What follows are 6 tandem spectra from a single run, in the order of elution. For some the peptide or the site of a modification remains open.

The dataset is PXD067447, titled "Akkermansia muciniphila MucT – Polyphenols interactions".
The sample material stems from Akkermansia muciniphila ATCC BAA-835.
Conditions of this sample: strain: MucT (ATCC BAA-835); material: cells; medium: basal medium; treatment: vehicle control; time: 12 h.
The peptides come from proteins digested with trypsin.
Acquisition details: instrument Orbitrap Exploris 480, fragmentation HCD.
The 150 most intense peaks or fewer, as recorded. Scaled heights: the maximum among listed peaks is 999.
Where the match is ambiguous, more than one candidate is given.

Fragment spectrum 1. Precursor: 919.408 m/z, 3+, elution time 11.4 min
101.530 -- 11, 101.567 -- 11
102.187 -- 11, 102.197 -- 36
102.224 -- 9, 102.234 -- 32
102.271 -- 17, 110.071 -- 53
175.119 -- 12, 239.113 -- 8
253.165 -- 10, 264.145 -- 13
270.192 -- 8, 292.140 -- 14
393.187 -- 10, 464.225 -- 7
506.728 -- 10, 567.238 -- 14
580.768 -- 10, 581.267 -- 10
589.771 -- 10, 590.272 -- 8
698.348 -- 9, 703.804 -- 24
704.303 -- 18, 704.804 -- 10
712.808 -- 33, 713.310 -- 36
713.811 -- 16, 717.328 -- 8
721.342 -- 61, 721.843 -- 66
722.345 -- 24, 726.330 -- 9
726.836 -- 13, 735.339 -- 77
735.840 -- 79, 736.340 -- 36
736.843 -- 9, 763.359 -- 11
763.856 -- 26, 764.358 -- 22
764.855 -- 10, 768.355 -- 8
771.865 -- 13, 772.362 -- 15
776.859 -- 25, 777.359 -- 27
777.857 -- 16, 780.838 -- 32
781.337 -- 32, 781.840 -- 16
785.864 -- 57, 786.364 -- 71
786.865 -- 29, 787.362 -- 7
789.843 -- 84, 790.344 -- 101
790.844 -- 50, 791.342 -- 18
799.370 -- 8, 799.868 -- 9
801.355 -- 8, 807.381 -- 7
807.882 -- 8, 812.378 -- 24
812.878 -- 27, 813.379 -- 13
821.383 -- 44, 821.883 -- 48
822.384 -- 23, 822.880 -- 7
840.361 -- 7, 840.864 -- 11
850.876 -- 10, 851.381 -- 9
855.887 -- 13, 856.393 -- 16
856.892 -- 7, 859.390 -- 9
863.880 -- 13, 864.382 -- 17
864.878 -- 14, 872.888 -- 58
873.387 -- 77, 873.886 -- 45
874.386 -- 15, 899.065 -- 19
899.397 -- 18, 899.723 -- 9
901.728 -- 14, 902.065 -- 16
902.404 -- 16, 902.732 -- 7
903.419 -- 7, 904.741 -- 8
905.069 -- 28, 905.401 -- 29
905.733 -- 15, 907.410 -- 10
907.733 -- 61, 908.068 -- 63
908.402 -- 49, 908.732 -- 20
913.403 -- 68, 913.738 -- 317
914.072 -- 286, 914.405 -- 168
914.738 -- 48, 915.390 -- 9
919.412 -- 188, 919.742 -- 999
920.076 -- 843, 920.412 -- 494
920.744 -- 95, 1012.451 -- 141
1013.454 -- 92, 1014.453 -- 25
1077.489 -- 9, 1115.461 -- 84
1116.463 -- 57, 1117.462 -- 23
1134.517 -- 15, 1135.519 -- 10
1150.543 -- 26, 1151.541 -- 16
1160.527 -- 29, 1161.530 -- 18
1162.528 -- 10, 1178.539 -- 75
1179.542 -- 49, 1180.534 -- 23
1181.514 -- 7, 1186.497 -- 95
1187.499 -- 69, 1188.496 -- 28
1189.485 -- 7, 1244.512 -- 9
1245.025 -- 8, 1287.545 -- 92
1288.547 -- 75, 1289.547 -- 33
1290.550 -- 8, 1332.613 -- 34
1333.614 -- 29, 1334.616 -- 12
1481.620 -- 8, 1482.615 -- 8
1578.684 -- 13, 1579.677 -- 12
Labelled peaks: imm(H) = 110.071, y1 = 175.119, int HT = 239.113, b2-17 = 253.165, b2 = 270.192, int PGH = 292.140, int TPGH = 393.187, int PGHTA = 464.225, y9^2 = 506.728, int PGHTAC = 567.238, b11-18^2 = 580.768, b11-18^2 M+1 = 581.267, b11^2 = 589.771, b11^2 M+1 = 590.272, y6 = 698.348, y13-18^2 = 703.804, y13-18^2 M+1 = 704.303, y13-18^2 M+2 = 704.804, y13^2 = 712.808, y13^2 M+1 = 713.310, y13^2 M+2 = 713.811, b14-18^2 = 726.330, b14-18^2 M+1 = 726.836, b14^2 = 735.339, b14^2 M+1 = 735.840, b14^2 M+2 = 736.340, b14^2 M+3 = 736.843, b15-18^2 = 776.859, b15-18^2 M+1 = 777.359, b15-18^2 M+2 = 777.857, y15-18^2 = 780.838, y15-18^2 M+1 = 781.337, y15-18^2 M+2 = 781.840, b15^2 = 785.864, b15^2 M+1 = 786.364, b15^2 M+2 = 786.865, b15^2 M+3 = 787.362, y15^2 = 789.843, y15^2 M+1 = 790.344, y15^2 M+2 = 790.844, y15^2 M+3 = 791.342, y7 = 801.355, b16-18^2 = 812.378, b16-18^2 M+1 = 812.878, b16-18^2 M+2 = 813.379, b16^2 = 821.383, b16^2 M+1 = 821.883, b16^2 M+2 = 822.384, b16^2 M+3 = 822.880, y16^2 = 840.361, y16^2 M+1 = 840.864, b17-18^2 = 863.880, b17-18^2 M+1 = 864.382, b17-18^2 M+2 = 864.878, b17^2 = 872.888, b17^2 M+1 = 873.387, b17^2 M+2 = 873.886, b17^2 M+3 = 874.386, precursor-18^3 = 913.403, precursor-17^3 = 913.738, precursor-17^3 M+1 = 914.072, precursor-17^3 M+2 = 914.405, precursor-17^3 M+3 = 914.738, y8 = 915.390, precursor^3 = 919.412, y9 = 1012.451, y9 M+1 = 1013.454, y9 M+2 = 1014.453, b10 = 1077.489, y10 = 1115.461, y10 M+1 = 1116.463, y10 M+2 = 1117.462, a11 = 1150.543, a11 M+1 = 1151.541, b11-18 = 1160.527, b11-18 M+1 = 1161.530, b11-18 M+2 = 1162.528, b11 = 1178.539, b11 M+1 = 1179.542, y11 = 1186.497, y11 M+1 = 1187.499, y11 M+2 = 1188.496, y12 = 1287.545, y12 M+1 = 1288.547, y12 M+2 = 1289.547, y12 M+3 = 1290.550, b13 = 1332.613, b13 M+1 = 1333.614, b13 M+2 = 1334.616, y14 = 1481.620, y14 M+1 = 1482.615, y15 = 1578.684, y15 M+1 = 1579.677
Proposed peptide: LRKCQNCGSSTPGHTACPNCGTYTTR
ID confidence: 99%
Modified residues: none
Protein match: Large ribosomal subunit protein bL32 (rpmF, B2UMG0)

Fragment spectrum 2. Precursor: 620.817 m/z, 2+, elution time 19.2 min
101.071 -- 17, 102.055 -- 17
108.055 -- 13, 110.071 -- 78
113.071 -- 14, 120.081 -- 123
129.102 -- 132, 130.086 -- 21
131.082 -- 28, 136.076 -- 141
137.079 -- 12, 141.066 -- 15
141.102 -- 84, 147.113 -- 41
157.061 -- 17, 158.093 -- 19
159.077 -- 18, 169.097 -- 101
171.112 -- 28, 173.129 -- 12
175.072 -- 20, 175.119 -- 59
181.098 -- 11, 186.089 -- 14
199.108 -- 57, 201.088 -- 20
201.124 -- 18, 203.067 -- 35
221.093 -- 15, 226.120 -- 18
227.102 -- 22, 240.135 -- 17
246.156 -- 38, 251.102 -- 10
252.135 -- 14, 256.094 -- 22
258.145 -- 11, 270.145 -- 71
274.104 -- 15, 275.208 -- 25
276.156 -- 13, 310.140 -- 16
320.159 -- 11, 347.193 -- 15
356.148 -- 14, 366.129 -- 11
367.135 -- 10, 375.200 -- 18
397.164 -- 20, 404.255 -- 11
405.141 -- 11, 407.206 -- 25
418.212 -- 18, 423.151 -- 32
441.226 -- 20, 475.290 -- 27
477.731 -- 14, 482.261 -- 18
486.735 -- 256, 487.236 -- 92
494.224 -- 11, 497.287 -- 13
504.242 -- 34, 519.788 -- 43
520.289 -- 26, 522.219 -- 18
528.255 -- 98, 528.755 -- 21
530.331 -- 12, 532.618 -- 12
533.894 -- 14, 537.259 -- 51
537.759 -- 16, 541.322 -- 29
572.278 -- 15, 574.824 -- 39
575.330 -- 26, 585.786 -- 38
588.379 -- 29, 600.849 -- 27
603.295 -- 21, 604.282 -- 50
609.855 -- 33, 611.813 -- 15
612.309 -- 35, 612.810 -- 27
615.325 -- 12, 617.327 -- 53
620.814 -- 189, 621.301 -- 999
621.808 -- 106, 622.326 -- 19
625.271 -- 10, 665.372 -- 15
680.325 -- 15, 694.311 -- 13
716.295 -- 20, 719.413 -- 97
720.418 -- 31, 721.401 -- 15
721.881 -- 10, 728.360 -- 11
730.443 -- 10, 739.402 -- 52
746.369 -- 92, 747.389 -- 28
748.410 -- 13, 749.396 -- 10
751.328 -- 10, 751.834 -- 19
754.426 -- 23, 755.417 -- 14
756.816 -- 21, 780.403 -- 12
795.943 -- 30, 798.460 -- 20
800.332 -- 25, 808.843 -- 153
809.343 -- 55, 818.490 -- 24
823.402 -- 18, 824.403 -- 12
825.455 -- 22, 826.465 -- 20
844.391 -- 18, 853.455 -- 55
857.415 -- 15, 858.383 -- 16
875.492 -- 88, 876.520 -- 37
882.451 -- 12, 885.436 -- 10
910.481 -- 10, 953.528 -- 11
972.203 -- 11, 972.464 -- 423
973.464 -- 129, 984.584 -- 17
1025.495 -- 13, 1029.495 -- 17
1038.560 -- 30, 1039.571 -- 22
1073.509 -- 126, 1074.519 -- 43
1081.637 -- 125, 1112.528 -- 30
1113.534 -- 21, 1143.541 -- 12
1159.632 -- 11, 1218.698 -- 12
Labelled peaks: nothing assigned
Proposed peptide: unknown
Some peaks fit a peptide that may have been co-isolated: APTPEEIEEAR (2+, m/z 621.30): b2 = 169.097, y1 = 175.119, y2 = 246.156, b3 = 270.145, y3 = 375.200, y4 = 504.242, y5 = 617.327, y6 = 746.369, y8 = 972.464, y9 = 1073.509

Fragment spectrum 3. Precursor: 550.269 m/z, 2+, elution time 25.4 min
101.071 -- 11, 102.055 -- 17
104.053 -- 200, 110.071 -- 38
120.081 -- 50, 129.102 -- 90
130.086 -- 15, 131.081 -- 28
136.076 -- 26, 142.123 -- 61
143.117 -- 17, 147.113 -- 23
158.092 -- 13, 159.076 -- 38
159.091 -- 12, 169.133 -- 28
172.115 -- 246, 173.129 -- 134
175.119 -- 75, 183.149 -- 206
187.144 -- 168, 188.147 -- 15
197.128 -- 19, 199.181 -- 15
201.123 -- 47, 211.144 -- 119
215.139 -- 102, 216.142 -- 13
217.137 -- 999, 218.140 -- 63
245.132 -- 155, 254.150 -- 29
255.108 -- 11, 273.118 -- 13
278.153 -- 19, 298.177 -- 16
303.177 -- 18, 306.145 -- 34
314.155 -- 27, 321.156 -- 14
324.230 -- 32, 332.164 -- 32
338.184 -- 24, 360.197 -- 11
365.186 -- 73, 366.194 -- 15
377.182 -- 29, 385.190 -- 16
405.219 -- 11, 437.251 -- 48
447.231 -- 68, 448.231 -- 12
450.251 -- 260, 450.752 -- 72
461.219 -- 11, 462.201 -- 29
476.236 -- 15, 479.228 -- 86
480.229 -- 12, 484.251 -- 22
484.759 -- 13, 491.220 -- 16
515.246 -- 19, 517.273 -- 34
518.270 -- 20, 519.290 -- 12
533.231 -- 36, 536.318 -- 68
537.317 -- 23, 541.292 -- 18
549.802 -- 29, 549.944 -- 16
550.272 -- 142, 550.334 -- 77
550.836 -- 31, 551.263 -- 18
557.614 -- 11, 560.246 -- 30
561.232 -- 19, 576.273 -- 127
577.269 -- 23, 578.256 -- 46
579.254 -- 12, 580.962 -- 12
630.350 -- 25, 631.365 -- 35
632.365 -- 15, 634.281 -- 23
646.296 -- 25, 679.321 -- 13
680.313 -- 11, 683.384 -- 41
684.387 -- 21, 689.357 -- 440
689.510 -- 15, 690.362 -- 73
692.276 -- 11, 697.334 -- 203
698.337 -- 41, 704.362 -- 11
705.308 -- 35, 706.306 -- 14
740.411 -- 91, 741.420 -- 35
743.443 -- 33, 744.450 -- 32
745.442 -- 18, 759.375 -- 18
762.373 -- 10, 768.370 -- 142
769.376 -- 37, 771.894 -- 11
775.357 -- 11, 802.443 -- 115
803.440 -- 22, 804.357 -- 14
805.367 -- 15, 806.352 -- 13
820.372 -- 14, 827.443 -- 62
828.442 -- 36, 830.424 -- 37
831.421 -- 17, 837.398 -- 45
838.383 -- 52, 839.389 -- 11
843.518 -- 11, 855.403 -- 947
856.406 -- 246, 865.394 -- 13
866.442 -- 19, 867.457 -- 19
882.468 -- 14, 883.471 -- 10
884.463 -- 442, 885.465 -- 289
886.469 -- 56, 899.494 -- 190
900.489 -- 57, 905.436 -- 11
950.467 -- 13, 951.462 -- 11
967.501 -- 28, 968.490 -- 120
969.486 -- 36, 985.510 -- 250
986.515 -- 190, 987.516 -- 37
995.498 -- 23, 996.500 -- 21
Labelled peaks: imm(M) = 104.053, imm(F) = 120.081, y1-18 = 129.102, y1-17 = 130.086, int SA-28 = 131.081, y1 = 147.113, int SA = 159.076, int IS-28 = 173.129, int IS = 201.123, a2 = 217.137, a2 M+1 = 218.140, b2 = 245.132, int ANS-18 = 255.108, int ANS = 273.118, y2 = 278.153, int SAF = 306.145, b3-18 = 314.155, b3 = 332.164, y3 = 365.186, int SAFA = 377.182, b4-18 = 385.190, y4-18 = 461.219, y4-17 = 462.201, y9-17^2 = 476.236, y4 = 479.228, y4 M+1 = 480.229, y6-18 = 679.321, y6-17 = 680.313, y6 = 697.334, y6 M+1 = 698.337, y7 = 768.370, y7 M+1 = 769.376, y8-18 = 837.398, y8-17 = 838.383, y8-17 M+1 = 839.389, y8 = 855.403, y8 M+1 = 856.406, y9 = 968.490, y9 M+1 = 969.486
Proposed peptide: MISAFANSMK
ID confidence: 99%
Modified residues: none
Protein match: Protein translocase subunit SecY (secY, B2UQN0)
Another precursor seems to contribute: ITGSGFVVYR (2+, m/z 549.80): y1 = 175.119, b2 = 215.139, y2 = 338.184, y3 = 437.251, y4 = 536.318, y5 = 683.384, y6 = 740.411, y7 = 827.443, y8 = 884.463, y9 = 985.510

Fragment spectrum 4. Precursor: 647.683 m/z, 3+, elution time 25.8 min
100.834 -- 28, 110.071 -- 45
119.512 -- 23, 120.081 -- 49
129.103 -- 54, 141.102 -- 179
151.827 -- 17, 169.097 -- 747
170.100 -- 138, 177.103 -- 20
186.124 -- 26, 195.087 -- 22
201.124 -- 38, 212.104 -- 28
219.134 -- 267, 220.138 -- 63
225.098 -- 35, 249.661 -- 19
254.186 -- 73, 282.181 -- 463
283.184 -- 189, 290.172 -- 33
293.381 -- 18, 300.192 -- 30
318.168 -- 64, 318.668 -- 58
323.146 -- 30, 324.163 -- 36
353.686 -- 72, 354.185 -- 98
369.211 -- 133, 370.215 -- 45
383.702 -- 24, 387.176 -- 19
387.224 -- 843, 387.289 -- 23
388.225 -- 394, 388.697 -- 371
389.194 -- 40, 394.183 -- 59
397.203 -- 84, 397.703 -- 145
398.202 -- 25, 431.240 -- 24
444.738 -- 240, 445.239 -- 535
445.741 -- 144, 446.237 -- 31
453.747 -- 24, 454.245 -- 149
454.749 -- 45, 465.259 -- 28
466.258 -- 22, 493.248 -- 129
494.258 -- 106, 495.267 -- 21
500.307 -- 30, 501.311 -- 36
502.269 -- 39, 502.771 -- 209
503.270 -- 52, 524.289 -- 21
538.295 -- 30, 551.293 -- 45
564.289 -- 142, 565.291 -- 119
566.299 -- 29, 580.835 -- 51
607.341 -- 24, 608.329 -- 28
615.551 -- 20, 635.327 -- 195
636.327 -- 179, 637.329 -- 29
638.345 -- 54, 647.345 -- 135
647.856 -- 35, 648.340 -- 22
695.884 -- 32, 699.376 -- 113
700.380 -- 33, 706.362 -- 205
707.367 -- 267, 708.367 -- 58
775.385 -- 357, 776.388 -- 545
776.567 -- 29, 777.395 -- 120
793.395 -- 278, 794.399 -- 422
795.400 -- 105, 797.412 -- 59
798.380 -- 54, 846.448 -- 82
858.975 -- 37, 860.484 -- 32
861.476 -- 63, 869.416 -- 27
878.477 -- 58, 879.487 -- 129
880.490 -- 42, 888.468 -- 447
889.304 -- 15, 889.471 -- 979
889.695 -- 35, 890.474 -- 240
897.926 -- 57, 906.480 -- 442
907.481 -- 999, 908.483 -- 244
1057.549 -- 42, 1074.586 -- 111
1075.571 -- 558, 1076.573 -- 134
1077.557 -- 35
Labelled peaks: imm(H) = 110.071, imm(F) = 120.081, b2 = 225.098, b3 = 324.163, b7-18^2 = 397.203, b5 = 551.293, y11-18^2 = 638.345, y12^2 = 695.884, y6 = 699.376, y6 M+1 = 700.380, b7-18 = 793.395, y7 = 846.448, y15^2 = 858.975
Proposed peptide: SHVQVPYGKVFPIANER
ID confidence: 85%
Modified residues: none
Protein match: site-specific DNA-methyltransferase (cytosine-N(4)-specific) (Amuc_0325, B2UMV9)
Another precursor seems to contribute: HGQAVAAASLPALS (2+, m/z 646.85): b2 = 195.087, y2 = 219.134, y3 = 290.172, b3 = 323.146, y4 = 387.224, b4 = 394.183, b5 = 493.248, y5 = 500.307, b6 = 564.289, b7 = 635.327, b8 = 706.362, b10 = 906.480

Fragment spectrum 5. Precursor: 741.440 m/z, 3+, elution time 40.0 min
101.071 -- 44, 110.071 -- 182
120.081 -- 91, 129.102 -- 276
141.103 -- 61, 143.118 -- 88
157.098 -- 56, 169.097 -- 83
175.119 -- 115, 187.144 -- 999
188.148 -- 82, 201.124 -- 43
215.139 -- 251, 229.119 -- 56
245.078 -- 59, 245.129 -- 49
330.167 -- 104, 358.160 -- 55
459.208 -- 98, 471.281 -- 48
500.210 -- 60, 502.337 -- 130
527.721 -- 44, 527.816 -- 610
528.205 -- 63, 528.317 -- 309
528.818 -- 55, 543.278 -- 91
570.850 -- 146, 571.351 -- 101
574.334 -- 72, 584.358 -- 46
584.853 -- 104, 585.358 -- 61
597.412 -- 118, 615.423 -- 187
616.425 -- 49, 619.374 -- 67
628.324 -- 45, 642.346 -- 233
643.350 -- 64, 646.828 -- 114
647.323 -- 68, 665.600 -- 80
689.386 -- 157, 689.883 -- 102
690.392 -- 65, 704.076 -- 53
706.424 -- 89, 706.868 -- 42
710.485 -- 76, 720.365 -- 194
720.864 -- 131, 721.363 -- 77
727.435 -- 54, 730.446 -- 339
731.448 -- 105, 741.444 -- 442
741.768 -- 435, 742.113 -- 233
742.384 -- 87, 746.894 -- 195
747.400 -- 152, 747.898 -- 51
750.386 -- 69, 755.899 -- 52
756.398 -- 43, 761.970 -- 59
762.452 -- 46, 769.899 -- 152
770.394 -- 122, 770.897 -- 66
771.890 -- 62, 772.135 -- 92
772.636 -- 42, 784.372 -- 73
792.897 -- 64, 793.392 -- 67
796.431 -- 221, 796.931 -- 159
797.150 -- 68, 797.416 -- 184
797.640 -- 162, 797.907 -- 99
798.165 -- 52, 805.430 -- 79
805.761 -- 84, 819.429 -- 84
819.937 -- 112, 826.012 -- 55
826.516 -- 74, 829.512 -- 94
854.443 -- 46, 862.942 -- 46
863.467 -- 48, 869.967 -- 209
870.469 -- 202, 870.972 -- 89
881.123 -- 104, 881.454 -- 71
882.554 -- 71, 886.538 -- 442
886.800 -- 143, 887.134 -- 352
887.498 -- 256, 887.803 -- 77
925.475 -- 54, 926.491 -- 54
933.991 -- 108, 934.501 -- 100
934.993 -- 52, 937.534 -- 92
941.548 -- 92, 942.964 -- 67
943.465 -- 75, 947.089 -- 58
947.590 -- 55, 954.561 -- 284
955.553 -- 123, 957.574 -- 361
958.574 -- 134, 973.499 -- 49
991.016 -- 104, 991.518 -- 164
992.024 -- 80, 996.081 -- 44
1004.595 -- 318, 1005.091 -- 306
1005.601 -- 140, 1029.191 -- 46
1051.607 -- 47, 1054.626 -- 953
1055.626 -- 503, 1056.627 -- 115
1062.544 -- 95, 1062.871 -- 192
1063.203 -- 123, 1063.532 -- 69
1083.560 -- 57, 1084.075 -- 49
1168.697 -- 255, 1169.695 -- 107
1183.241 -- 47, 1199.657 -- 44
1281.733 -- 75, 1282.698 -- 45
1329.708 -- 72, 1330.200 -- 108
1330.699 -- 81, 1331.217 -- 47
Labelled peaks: int GV-28 = 129.102, int PA-28 = 141.103, int GV = 157.098, int PA = 169.097, a2 = 187.144, a2 M+1 = 188.148, int ID-28 = 201.124, b2 = 215.139, int ID = 229.119, int DE = 245.078, b3 = 330.167, int IDE = 358.160, b4 = 459.208, b8^2 = 471.281, y4 = 502.337, y10^2 = 527.816, y10^2 M+1 = 528.317, y10^2 M+2 = 528.818, y11^2 = 584.358, b10^2 = 584.853, b10^2 M+1 = 585.358, y5-18 = 597.412, y5 = 615.423, y5 M+1 = 616.425, y6 = 730.446, y6 M+1 = 731.448, precursor^3 = 741.444, y14^2 = 761.970, y15^2 = 826.012, y15^2 M+1 = 826.516, y7 = 829.512, y16^2 = 882.554, y8 = 886.538, y17^2 = 947.089, y17^2 M+1 = 947.590, y9 = 957.574, y9 M+1 = 958.574, y18-17^2 = 996.081, y18^2 = 1004.595, y18^2 M+1 = 1005.091, y18^2 M+2 = 1005.601, y10 = 1054.626, y10 M+1 = 1055.626, y10 M+2 = 1056.627, b10 = 1168.697, b10 M+1 = 1169.695, y12 = 1281.733
Proposed peptide: TIDELKKLNLPAGVDITIRI
ID confidence: 99%
Modified residues: none
Protein match: Small ribosomal subunit protein uS10 (rpsJ, B2UMU1)

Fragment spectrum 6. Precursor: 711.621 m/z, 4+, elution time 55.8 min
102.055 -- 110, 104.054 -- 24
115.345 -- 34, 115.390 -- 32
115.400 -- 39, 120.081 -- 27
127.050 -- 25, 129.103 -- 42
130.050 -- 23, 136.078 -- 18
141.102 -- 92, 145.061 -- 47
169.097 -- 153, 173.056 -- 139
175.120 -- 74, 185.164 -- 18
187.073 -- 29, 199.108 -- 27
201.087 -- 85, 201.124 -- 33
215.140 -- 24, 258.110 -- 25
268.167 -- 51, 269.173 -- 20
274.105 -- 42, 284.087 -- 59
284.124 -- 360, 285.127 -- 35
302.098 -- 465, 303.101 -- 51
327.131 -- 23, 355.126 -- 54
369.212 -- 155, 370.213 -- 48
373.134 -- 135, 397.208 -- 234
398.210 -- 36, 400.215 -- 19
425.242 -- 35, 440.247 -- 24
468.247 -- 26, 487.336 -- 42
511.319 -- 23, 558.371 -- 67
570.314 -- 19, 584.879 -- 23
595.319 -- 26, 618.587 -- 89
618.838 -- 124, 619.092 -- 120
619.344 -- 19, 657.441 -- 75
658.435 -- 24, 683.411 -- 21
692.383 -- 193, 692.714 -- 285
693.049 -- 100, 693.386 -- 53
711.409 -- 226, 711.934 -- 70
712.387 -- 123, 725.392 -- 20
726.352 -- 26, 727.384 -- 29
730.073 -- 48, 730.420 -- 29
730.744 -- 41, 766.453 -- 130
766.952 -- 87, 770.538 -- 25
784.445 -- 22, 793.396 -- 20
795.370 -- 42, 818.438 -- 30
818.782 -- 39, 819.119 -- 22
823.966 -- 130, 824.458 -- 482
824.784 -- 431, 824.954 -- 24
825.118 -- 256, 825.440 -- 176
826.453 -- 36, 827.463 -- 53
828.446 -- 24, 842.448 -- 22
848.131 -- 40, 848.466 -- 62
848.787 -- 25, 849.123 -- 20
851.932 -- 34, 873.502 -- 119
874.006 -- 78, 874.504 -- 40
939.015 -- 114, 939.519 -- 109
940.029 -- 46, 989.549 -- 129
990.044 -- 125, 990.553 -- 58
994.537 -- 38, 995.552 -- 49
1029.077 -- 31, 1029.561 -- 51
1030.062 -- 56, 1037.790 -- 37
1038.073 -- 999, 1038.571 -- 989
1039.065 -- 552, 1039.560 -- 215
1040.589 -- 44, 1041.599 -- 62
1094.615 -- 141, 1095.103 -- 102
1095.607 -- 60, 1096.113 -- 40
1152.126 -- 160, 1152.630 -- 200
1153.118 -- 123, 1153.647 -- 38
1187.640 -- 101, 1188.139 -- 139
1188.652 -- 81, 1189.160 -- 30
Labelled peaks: imm(E) = 102.055, imm(M) = 104.054, imm(F) = 120.081, int AP-28 = 141.102, a2 = 145.061, int AP = 169.097, b2 = 173.056, y1 = 175.120, int GE = 187.073, int PT = 199.108, int EA = 201.087, int GEA = 258.110, a3 = 274.105, b3-18 = 284.087, int PAD = 284.124, int PAD M+1 = 285.127, b3 = 302.098, b3 M+1 = 303.101, b4-18 = 355.126, b4 = 373.134, int PADL = 397.208, int PADL M+1 = 398.210, y4 = 487.336, y5 = 558.371, y10^2 = 584.879, y6 = 657.441, y18^3 = 692.383, y18^3 M+1 = 692.714, y18^3 M+2 = 693.049, y18^3 M+3 = 693.386, y19^3 = 730.073, y13^2 = 766.453, y13^2 M+1 = 766.952, y14^2 = 823.966, y22^3 = 824.458, y22^3 M+1 = 824.784, y22^3 M+2 = 825.118, y23^3 = 848.131, y23^3 M+1 = 848.466, y15^2 = 873.502, y15^2 M+1 = 874.006, y15^2 M+2 = 874.504, y16^2 = 939.015, y16^2 M+1 = 939.519, y17^2 = 989.549, y17^2 M+1 = 990.044, y17^2 M+2 = 990.553, y18-18^2 = 1029.077, y18-17^2 = 1029.561, y18-17^2 M+1 = 1030.062, y18^2 = 1038.073, y18^2 M+1 = 1038.571, y18^2 M+2 = 1039.065, y18^2 M+3 = 1039.560, y19^2 = 1094.615, y20^2 = 1152.126, y20^2 M+1 = 1152.630, y21^2 = 1187.640, y21^2 M+1 = 1188.139
Proposed peptide: DGEAPADLPTMVDSFERELIVAALKR
ID confidence: 99%
Modified residues: none
Protein match: Transcriptional regulator, NifA subfamily, Fis Family (Amuc_0366, B2UMZ9)